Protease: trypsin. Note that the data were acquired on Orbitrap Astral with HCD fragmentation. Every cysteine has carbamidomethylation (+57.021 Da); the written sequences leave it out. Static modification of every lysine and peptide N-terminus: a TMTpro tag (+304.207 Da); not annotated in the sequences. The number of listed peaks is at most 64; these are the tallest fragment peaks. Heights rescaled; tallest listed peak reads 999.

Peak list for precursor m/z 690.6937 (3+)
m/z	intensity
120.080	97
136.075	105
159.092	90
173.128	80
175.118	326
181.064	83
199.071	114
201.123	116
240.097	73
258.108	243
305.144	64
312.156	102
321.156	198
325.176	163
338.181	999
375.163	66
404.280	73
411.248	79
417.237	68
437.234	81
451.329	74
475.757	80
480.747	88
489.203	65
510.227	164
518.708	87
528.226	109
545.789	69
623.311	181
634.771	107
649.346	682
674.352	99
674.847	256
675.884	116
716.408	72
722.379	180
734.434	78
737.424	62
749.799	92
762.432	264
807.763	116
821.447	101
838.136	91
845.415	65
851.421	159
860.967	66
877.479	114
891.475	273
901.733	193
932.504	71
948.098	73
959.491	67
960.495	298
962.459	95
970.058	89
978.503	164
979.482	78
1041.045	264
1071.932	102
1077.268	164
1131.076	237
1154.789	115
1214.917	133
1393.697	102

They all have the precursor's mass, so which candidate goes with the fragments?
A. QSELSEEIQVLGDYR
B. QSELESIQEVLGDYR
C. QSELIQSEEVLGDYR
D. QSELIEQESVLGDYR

B, QSELESIQEVLGDYR. Number of matched b and y ions: 9 for A, 12 for B, 9 for C and 8 for D.

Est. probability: 99%
Ion assignments: 136.075 is imm Y | 173.128 is int. SI-CO | 175.118 is y1 | 201.123 is int. SI | 240.097 is int. QE-H2O | 258.108 is int. QE | 312.156 is y5++ | 321.156 is y2-NH3 | 338.181 is y2 | 510.227 is y4 | 623.311 is y5 | 649.346 is b3 | 722.379 is y6 | 734.434 is a4 | 762.432 is b4 | 851.421 is y7 | 891.475 is b5 | 960.495 is b6-H2O | 962.459 is y8-NH3 | 978.503 is b6 | 979.482 is y8